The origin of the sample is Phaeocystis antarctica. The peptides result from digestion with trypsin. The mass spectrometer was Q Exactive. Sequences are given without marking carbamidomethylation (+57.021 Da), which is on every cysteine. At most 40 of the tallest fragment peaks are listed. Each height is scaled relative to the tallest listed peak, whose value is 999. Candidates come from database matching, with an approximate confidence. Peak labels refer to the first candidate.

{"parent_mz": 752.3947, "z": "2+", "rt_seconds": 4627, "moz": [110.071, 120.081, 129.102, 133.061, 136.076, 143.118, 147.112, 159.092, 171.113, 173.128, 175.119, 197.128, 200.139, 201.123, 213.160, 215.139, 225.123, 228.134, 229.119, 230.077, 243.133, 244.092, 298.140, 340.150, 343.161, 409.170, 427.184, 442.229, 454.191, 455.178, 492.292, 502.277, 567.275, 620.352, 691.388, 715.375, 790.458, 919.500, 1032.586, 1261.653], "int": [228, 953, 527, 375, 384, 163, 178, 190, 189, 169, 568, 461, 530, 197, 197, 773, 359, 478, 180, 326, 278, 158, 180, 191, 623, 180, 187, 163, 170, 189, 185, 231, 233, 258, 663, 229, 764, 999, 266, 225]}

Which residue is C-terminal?
Arginine, i.e. R.

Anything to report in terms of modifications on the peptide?
None.

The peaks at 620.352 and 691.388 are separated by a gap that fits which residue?
Gap: 71.036 | Match: alanine (A) | Residue mass: 71.037

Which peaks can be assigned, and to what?
y1: 175.119
y4: 492.292
y5: 620.352
y6: 691.388
y7: 790.458
y8: 919.500
y9: 1032.586
y11: 1261.653
b2: 243.133
b2-H2O: 225.123
b3-H2O: 340.150
b4-H2O: 454.191
b4-NH3: 455.178
b5-H2O: 567.275
a2: 215.139
int. VA-CO: 143.118
int. VA: 171.113
int. NL-CO: 200.139
int. LD-CO: 201.123
int. NL: 228.134
int. LD: 229.119
int. DN: 230.077
int. LDN: 343.161
imm. F: 120.081

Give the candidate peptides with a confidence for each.
- ELDNLEVAQFVAR 99%